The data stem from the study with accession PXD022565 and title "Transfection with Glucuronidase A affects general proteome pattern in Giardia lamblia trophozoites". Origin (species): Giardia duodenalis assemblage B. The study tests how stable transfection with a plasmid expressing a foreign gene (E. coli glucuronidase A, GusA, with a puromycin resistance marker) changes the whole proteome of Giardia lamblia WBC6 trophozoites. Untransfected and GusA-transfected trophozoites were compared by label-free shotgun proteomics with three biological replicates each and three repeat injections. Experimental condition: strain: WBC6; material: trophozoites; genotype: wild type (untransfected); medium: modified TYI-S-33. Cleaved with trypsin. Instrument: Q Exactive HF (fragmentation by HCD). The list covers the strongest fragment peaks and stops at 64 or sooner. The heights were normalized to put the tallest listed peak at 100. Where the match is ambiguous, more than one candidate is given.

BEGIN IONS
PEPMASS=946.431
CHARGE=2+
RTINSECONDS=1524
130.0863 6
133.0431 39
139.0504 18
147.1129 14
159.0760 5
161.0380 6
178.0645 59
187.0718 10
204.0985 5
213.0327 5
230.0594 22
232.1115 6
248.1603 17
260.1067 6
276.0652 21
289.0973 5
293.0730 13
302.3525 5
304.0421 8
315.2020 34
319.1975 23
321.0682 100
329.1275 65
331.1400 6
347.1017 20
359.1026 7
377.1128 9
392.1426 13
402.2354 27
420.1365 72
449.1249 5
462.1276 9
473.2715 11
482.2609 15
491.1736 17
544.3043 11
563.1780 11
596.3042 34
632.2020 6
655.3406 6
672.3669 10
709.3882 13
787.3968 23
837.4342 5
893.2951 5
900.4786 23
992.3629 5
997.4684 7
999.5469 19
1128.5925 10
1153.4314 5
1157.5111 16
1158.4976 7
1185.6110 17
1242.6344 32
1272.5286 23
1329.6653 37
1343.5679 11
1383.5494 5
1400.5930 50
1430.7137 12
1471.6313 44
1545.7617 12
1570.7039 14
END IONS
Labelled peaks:
y1	147.1129
y3	315.2020
y4	402.2354
y5	473.2715
y6	544.3043
y7	672.3669
y8	787.3968
y9	900.4786
y10	999.5469
y11	1128.5925
y12	1185.6110
y13	1242.6344
y14	1329.6653
y15	1430.7137
b2	187.0718
b3	347.1017
b4	462.1276
b5	563.1780
b9	893.2951
b10	992.3629
y1-NH3	130.0863
y7-NH3	655.3406
b6-H2O	632.2020
a2	159.0760
int(C(cam)DT-H2O)	359.1026
int(C(cam)DT)	377.1128
imm(C(cam))	133.0431
Candidate: DAC(cam)DTSGGEVIDQAASPAK (confidence 90%)
Mods: carbamidomethylation on C3; Molecular formula: C75H122N22O33S; Calculated mass: 1890.8265 Da; Intensity explained: 36%; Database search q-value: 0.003; Order not shown by the fragments: D1-A2, P17-A18